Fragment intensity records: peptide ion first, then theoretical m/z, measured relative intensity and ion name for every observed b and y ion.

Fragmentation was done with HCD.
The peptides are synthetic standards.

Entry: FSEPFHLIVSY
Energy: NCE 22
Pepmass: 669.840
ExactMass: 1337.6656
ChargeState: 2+
moz: [269.1132, 1070.5669, 971.4985, 182.0812, 975.5298, 579.3031, 1157.5990, 368.1816, 535.7871, 235.1077, 486.2529, 858.4145, 1104.5724, 364.1503, 1191.6045, 745.3304, 429.7109, 481.2657, 488.2686, 552.7899, 594.3497, 731.4086]
intensity: [100, 87, 42, 32, 27, 21, 19, 18, 12, 9, 8, 8, 8, 6, 4, 3, 2, 2, 2, 2, 1, 1]
label: ["y2", "b9", "b8", "y1", "y8", "b10++", "b10", "y3", "b9++", "b2", "b8++", "b7", "y9", "b3", "y10", "b6", "b7++", "y4", "y8++", "y9++", "y5", "y6"]

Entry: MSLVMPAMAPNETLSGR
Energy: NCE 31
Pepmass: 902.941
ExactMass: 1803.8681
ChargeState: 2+
moz: [1243.6100, 332.1638, 873.4424, 431.2323, 944.4796, 1374.6504, 219.0798, 1075.5200, 1146.5571, 533.3042, 175.1190, 319.1725, 622.3086, 437.2249, 562.2728, 687.8289, 776.3897, 1473.7189, 232.1404, 472.7434]
intensity: [100, 45, 44, 26, 20, 16, 13, 11, 8, 7, 6, 4, 4, 2, 2, 2, 2, 2, 1, 1]
label: ["y12", "b3", "y8", "b4", "y9", "y13", "b2", "y10", "y11", "y5", "y1", "y3", "y12++", "y8++", "b5", "y13++", "y7", "y14", "y2", "y9++"]

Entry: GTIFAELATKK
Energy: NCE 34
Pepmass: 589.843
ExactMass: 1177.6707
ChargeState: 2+
moz: [907.5247, 760.4564, 689.4192, 454.2660, 376.2554, 560.3766, 447.2926, 510.8080, 272.1605, 159.0764, 275.2078, 1020.6088, 147.1128, 419.2289, 380.7318, 561.3319, 490.2660, 619.3086]
intensity: [100, 85, 35, 32, 25, 25, 23, 23, 17, 16, 15, 13, 9, 4, 3, 3, 2, 1]
label: ["y8", "y7", "y6", "y8++", "y3", "y5", "y4", "y9++", "b3", "b2", "y2", "y9", "y1", "b4", "y7++", "y10++", "b5", "b6"]

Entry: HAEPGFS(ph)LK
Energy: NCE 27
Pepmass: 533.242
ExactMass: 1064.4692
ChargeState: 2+
moz: [209.1033, 338.1459, 147.1128, 728.3379, 260.1969, 928.4176, 639.2885, 857.3804, 492.2201, 427.1952]
intensity: [100, 55, 35, 35, 20, 19, 10, 7, 4, 3]
label: ["b2", "b3", "y1", "y6", "y2", "y8", "b6", "y7", "b5", "y3"]

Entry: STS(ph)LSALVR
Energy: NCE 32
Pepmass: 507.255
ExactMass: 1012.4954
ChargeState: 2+
moz: [545.3406, 458.3085, 658.4246, 189.0870, 387.2714, 825.4230, 175.1190, 274.1874, 356.0854]
intensity: [100, 28, 26, 22, 17, 17, 14, 10, 4]
label: ["y5", "y4", "y6", "b2", "y3", "y7", "y1", "y2", "b3"]

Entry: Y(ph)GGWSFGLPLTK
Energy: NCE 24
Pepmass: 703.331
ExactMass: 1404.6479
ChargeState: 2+
moz: [458.2973, 862.5033, 628.4028, 775.4713, 948.3652, 544.1592, 248.1605, 358.0799, 301.0584, 631.1912, 1048.5826, 147.1128, 571.3813, 778.2596, 524.7949, 835.2811, 1105.6040, 1158.5020, 361.2445, 553.3057, 1259.5497, 1162.6255, 581.8164]
intensity: [100, 67, 40, 32, 22, 21, 11, 11, 8, 7, 7, 6, 6, 6, 4, 4, 4, 4, 3, 3, 3, 2, 1]
label: ["y4", "y8", "y6", "y7", "b8", "b4", "y2", "b3", "b2", "b5", "y9", "y1", "y5", "b6", "y9++", "b7", "y10", "b10", "y3", "y10++", "b11", "y11", "y11++"]

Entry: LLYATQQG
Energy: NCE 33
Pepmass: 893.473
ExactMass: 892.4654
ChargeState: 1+
moz: [227.1754, 390.2387, 204.0979, 461.2758, 332.1565, 433.2041, 562.3235, 690.3821, 504.2412, 667.3046, 818.4407]
intensity: [100, 74, 57, 25, 17, 15, 11, 8, 6, 4, 4]
label: ["b2", "b3", "y2", "b4", "y3", "y4", "b5", "b6", "y5", "y6", "b7"]

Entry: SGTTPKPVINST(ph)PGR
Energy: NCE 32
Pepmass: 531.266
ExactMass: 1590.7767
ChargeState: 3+
moz: [329.1932, 768.4250, 711.2822, 1020.4874, 510.7473, 597.2392, 623.3212, 881.5091, 175.1190, 246.1084, 145.0608, 673.8450, 824.3662, 574.7948, 572.3038, 165.1002, 356.1447, 669.3566, 232.1404, 335.1819, 510.2072, 724.3689, 995.5520, 299.1233, 752.8796, 412.6867]
intensity: [100, 53, 37, 24, 18, 18, 17, 14, 12, 11, 10, 10, 9, 7, 6, 5, 4, 4, 3, 3, 3, 3, 3, 2, 2, 1]
label: ["y3", "b8", "y6", "y9", "y9++", "y5", "y11++", "b9", "y1", "b3", "b2", "y12++", "y7", "y10++", "b6", "y3++", "y6++", "b7", "y2", "b7++", "y4", "y13++", "b10", "y5++", "y14++", "y7++"]

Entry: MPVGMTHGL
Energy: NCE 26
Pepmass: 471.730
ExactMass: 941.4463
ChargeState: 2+
moz: [406.2102, 615.2919, 811.4131, 714.3604, 328.1689, 229.1005, 326.1823, 377.6724, 189.1234, 427.2299, 558.2704, 357.6838, 132.1019, 754.3375, 385.1904]
intensity: [100, 44, 44, 32, 15, 9, 7, 5, 4, 4, 4, 3, 2, 2, 1]
label: ["y8++", "y6", "y8", "y7", "b3", "b2", "y3", "b7++", "y2", "y4", "y5", "y7++", "y1", "b7", "b4"]

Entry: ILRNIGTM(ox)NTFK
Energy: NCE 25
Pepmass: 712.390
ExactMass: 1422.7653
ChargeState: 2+
moz: [294.1812, 147.1128, 1277.6671, 1130.5986, 565.8030, 610.4035, 395.2289, 814.3763, 915.5081, 1029.5510, 383.2765, 768.4727, 1041.5034, 509.2718, 497.3195, 639.3372, 655.8479, 599.3058, 667.4250, 927.4604, 757.3549]
intensity: [100, 73, 66, 62, 61, 44, 32, 31, 30, 26, 24, 23, 21, 18, 15, 15, 15, 13, 13, 13, 10]
label: ["y2", "y1", "b11", "b10", "b10++", "b5", "y3", "y7", "b8", "b9", "b3", "b7", "y9", "y4", "b4", "b11++", "y11++", "y10++", "b6", "y8", "y6"]

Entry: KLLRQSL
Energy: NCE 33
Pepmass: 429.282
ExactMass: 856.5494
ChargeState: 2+
moz: [729.4617, 616.3777, 503.2936, 132.1019, 242.1863, 219.1339, 347.1925, 363.7347, 511.3715, 639.4301, 726.4621]
intensity: [100, 94, 18, 7, 3, 2, 2, 2, 2, 2, 1]
label: ["y6", "y5", "y4", "y1", "b2", "y2", "y3", "b6++", "b4", "b5", "b6"]

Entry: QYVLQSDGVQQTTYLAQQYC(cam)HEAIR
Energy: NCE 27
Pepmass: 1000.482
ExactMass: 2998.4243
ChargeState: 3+
moz: [1184.5530, 1305.1243, 1248.5823, 391.1976, 292.1292, 1354.6584, 1083.5234, 1141.0370, 1275.5898, 1005.4785, 175.1190, 877.4200, 948.4356, 1204.5527, 504.2816, 632.3402, 941.4492, 1076.4941, 785.3723, 1652.7849, 638.2986, 359.2401, 625.3416, 826.8961, 1551.7373, 694.8406, 1055.0127]
intensity: [100, 46, 40, 39, 30, 28, 26, 21, 19, 18, 14, 13, 13, 12, 10, 8, 8, 8, 7, 7, 6, 5, 5, 5, 5, 4, 4]
label: ["y20++", "y22++", "y21++", "b3", "b2", "y23++", "y18++", "y19++", "y10", "y16++", "y1", "y14++", "y7", "y9", "b4", "b5", "y15++", "y8", "y6", "y13", "y10++", "y3", "y5", "y13++", "y12", "y11++", "y17++"]

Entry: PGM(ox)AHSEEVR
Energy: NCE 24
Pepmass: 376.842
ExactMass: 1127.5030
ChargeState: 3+
moz: [516.2324, 619.3046, 255.6101, 532.2725, 403.2299, 175.1190, 378.6854, 274.1874, 487.7216, 756.3635, 299.1261, 414.2039, 428.1687, 827.4006]
intensity: [100, 65, 27, 24, 22, 16, 16, 11, 11, 11, 5, 5, 5, 3]
label: ["y9++", "y5", "b5++", "y4", "y3", "y1", "y6++", "y2", "y8++", "y6", "b6++", "y7++", "b8++", "y7"]